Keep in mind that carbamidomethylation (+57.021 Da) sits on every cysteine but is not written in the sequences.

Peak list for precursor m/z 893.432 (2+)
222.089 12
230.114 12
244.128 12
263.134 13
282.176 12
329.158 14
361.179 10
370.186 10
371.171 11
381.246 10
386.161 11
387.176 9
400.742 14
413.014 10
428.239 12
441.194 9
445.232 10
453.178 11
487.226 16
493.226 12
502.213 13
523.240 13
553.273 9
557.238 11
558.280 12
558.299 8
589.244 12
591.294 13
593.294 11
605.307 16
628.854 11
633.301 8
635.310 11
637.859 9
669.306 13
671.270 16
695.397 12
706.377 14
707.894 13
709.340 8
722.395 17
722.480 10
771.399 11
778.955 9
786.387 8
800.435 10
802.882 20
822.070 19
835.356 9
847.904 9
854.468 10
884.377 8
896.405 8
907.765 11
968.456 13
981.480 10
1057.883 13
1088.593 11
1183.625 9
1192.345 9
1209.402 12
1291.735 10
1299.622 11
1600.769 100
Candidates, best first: {"ANPGFSMLDFLSDKPF": "75%"}
Measured neutral mass: 1784.849 Da
Fragment assignments: 263.13 -> y2; 487.23 -> b5; 557.24 -> b6-NH3; 593.29 -> y5; 633.30 -> internal PGFSML; 706.38 -> y6; 968.46 -> y8; 1299.62 -> y11; 1600.77 -> y14

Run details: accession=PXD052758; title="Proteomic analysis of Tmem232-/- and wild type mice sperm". The sample derives from Mus musculus. Experimental condition: material: sperm from caudal epididymis; time: 8 weeks old; multiplexed genotypes: Tmem232 knockout and wild type. Protease for the digest: trypsin. The measurements were made on timsTOF Pro. Where isotope peaks gave a fragment's charge, it was converted to its singly charged m/z.